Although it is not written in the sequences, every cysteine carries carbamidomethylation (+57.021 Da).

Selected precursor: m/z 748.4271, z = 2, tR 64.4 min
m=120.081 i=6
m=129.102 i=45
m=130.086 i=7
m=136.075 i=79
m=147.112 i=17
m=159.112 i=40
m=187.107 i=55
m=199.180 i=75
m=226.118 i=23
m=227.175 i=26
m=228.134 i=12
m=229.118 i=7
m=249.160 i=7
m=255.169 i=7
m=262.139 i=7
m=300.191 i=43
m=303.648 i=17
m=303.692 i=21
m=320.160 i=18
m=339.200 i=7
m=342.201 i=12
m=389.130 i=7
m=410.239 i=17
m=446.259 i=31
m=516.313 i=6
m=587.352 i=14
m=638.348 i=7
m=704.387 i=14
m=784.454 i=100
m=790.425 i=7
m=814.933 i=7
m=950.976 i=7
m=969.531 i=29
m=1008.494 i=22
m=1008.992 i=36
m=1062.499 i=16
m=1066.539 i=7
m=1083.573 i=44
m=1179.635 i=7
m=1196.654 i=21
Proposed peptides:
1. SVILNGQPQIALDK | very high
Modifications: none
Formula: C66H114N18O21
Calculated monoisotopic mass: 1494.8406 Da
Precursor error: -0.6 ppm
Bonds covered: 8 of 13
Protein's organism: Streptococcus mutans
Stretches of unproven order: S1-V2, G6-Q7, P8-I10, A11-L12
Fragment assignments: 129.102 -> y_1-H2O, 130.086 -> y_1-NH3, 147.112 -> y_1, 159.112 -> a_2, 187.107 -> b_2, 199.180 -> internal IL-CO, 226.118 -> internal QP, 227.175 -> internal IL, 228.134 -> internal LN, 229.118 -> internal LD, 262.139 -> y_2, 300.191 -> b_3, 339.200 -> internal PQI, 410.239 -> internal PQIA, 446.259 -> y_4, 638.348 -> internal PQIALD, 784.454 -> y_7, 969.531 -> y_9, 1083.573 -> y_10, 1179.635 -> y_11-NH3, 1196.654 -> y_11

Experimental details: The sample is from Streptococcus mutans serotype C. Recorded for this sample: material: cytoplasmic membrane; medium: Terleckyj defined medium; genotype: wild type. The digestion used trypsin. MS instrument: Q Exactive HF.